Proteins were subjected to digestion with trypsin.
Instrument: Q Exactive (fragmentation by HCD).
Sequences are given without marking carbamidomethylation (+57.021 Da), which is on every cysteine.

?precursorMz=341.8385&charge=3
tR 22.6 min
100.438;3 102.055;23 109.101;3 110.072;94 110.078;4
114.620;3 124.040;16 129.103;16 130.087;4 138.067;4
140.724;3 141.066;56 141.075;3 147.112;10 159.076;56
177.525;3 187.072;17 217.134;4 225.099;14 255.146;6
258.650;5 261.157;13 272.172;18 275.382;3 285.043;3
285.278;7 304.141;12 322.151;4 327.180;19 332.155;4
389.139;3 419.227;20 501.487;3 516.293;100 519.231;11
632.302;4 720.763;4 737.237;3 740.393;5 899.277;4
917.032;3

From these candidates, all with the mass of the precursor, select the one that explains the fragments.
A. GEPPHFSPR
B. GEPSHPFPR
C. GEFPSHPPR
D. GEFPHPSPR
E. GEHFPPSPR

B; GEPSHPFPR. How many b and y ions match? 4 for A, 6 for B, 3 for C, 3 for D and 3 for E.

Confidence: almost certain, 99%
Peak annotations: [(516.293, "y4"), (110.072, "Imm-H"), (159.076, "a2"), (102.055, "Imm-E"), (419.227, "y7^2"), (327.180, "y5^2"), (272.172, "y2"), (187.072, "b2"), (225.099, "int(SH)"), (304.141, "int(PSH-18)"), (255.146, "y2-17"), (258.650, "y4^2"), (322.151, "int(PSH)")]